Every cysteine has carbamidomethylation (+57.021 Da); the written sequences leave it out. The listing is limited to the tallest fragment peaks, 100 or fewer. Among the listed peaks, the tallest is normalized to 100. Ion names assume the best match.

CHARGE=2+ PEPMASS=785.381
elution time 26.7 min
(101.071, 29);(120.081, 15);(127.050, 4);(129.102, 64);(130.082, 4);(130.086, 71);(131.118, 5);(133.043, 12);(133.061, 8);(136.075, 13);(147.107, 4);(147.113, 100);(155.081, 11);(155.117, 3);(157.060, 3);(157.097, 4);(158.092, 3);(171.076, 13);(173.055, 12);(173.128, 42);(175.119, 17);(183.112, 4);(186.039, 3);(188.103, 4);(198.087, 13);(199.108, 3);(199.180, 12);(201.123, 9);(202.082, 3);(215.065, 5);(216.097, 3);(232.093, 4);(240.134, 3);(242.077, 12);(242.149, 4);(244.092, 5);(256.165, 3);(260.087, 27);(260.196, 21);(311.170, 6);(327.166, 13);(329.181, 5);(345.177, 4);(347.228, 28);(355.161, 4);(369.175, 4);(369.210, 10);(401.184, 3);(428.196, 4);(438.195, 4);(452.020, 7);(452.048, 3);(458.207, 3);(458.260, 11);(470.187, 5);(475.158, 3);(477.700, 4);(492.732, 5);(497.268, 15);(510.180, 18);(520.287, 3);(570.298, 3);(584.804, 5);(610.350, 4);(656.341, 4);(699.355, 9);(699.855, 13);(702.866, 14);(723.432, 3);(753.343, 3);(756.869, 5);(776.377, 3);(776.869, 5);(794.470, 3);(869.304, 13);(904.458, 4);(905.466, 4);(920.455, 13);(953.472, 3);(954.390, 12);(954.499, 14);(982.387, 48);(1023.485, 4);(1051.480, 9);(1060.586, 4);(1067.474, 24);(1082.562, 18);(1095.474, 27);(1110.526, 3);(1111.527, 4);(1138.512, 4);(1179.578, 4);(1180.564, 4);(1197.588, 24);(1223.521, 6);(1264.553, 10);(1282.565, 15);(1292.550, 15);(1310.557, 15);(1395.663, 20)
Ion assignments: 147.11 [y1] | 260.20 [y2] | 347.23 [y3] | 1060.59 [y9] | 1197.59 [y10] | 699.36 [y12^2] | 756.87 [y13^2] | 173.06 [b2] | 260.09 [b3] | 510.18 [b5] | 869.30 [b8] | 982.39 [b9] | 1095.47 [b10] | 1223.52 [b11] | 1310.56 [b12] | 129.10 [y1-H2O] | 130.09 [y1-NH3] | 458.26 [y4-NH3] | 1179.58 [y10-H2O] | 1180.56 [y10-NH3] | 242.08 [b3-H2O] | 355.16 [b4-H2O] | 1292.55 [b12-H2O] | 232.09 [a3] | 954.39 [a9] | 1067.47 [a10] | 1282.57 [a12] | 776.38 [precursor-H2O^2] | 776.87 [precursor-NH3^2] | 173.13 [int(SI-CO)] | 183.11 [int(SI-H2O)] | 188.10 [int(QS-CO)] | 198.09 [int(QS-H2O)] | 201.12 [int(SI)] | 216.10 [int(QS)] | 242.15 [int(IQ)] | 311.17 [int(IQS-H2O)] | 329.18 [int(IQS)] | 101.07 [Imm-Q] | 133.04 [Imm-C(cam)] | 699.86 [y12^2+i]
Putative peptide: GDSIDQCALIQSIK + a sodium ion in place of a proton (+21.982 Da) (site open), probability 90%
Source protein: Collagen alpha-3(VI) chain (COL6A3, P12111)
Measured neutral mass: 1568.747 Da

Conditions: The analysed material came from Homo sapiens. Sample details: material: normal palmar fascia explant tissue; clinical group: normal (carpal tunnel surgery control). Digest: trypsin. Instrument used: Q Exactive.